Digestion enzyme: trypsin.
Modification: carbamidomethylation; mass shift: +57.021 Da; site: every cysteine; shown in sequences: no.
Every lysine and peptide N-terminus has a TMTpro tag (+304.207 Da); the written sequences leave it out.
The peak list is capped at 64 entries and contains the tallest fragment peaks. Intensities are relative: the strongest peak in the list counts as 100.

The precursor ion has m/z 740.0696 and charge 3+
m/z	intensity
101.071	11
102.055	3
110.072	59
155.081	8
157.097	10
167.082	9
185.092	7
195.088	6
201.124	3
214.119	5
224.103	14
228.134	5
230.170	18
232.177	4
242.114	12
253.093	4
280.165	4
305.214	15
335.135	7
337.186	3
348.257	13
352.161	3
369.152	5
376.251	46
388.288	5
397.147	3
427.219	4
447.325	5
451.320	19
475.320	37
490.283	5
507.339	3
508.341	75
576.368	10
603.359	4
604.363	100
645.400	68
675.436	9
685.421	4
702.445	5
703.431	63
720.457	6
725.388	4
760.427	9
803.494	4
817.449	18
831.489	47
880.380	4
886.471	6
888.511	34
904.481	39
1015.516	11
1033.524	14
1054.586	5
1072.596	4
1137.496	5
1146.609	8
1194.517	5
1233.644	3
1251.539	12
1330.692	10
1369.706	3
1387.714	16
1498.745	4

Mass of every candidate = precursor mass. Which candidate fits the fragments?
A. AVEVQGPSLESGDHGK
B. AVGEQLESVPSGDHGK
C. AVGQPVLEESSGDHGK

Candidate A. Number of matched b and y ions: 18 for A, 8 for B and 8 for C.

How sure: confident
Peak annotations: 101.071 imm. Q, 102.055 imm. E, 110.072 imm. H, 155.081 int(GP), 157.097 int(PS-CO), 167.082 int(PS-H2O), 185.092 int(PS), 195.088 int(HG), 201.124 int(SL), 224.103 int(GPS-H2O), 228.134 int(VQ), 242.114 int(GPS), 253.093 int(DH), 305.214 whole tag, 348.257 a1, 376.251 b1, 397.147 int(SGDH), 427.219 int(PSLE), 447.325 a2, 451.320 y1, 475.320 b2, 508.341 y2, 576.368 a3, 604.363 b3, 645.400 y3, 675.436 a4, 685.421 b4-H2O, 703.431 b4, 760.427 y4, 803.494 a5, 817.449 y5, 831.489 b5, 886.471 y6-H2O, 888.511 b6, 904.481 y6, 1015.516 y7-H2O, 1033.524 y7, 1054.586 b8-H2O, 1072.596 b8, 1146.609 y8, 1233.644 y9, 1330.692 y10, 1369.706 y11-H2O, 1387.714 y11, 1498.745 y12-NH3